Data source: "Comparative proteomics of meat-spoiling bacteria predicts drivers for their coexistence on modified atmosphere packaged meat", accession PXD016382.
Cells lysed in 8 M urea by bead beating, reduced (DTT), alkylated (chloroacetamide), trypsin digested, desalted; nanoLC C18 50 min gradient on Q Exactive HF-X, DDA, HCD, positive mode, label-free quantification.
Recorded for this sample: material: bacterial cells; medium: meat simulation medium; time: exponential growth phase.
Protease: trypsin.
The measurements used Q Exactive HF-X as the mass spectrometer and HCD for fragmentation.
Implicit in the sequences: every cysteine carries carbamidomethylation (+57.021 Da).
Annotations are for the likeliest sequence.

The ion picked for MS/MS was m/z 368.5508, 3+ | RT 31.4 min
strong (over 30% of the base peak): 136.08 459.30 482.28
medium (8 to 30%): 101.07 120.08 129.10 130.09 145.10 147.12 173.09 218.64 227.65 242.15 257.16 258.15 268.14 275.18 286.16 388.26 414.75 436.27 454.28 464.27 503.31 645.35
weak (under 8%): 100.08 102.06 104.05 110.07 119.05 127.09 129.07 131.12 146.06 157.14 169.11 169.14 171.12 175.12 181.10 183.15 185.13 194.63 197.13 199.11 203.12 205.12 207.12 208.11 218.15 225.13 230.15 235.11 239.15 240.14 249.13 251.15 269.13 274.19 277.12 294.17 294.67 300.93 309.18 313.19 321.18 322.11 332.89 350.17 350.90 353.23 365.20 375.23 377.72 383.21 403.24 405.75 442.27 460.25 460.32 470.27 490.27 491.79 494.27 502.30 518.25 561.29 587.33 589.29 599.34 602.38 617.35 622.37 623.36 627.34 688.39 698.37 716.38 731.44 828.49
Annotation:
m/z 101.07: Imm-Q
m/z 102.06: a(1)+
m/z 129.10: y(1)-H2O+
m/z 130.09: y(1)-NH3+
m/z 136.08: Imm-Y
m/z 147.12: y(1)+
m/z 157.14: int(AL-CO)
m/z 169.14: int(PV-CO)
m/z 185.13: int(AL)
m/z 194.63: y(3)++
m/z 197.13: int(PV)
m/z 207.12: int(YA-CO)
m/z 230.15: y(4)++
m/z 235.11: int(YA)
m/z 242.15: int(LQ)
m/z 257.16: y(2)-H2O+
m/z 258.15: y(2)-NH3+
m/z 268.14: b(2)-H2O+
m/z 269.13: b(2)-NH3+
m/z 275.18: y(2)+
m/z 286.16: b(2)+
m/z 313.19: int(ALQ)
m/z 365.20: b(3)-H2O+
m/z 383.21: b(3)+
m/z 388.26: y(3)+
m/z 442.27: y(4)-NH3+
m/z 454.28: a(4)+
m/z 459.30: y(4)+
m/z 464.27: b(4)-H2O+
m/z 482.28: b(4)+
m/z 617.35: a(5)+
m/z 622.37: y(5)+
m/z 627.34: b(5)-H2O+
m/z 645.35: b(5)+
m/z 688.39: a(6)+
m/z 698.37: b(6)-H2O+
m/z 716.38: b(6)+
Proposed sequence: ERPVYALQK
Probability: 0.99
Mods: none
Protein: Large ribosomal subunit protein bL17 (rplQ, A0A1D2LJE7)
Precursor neutral mass: 1102.631 Da
Order taken from the database: E1-R2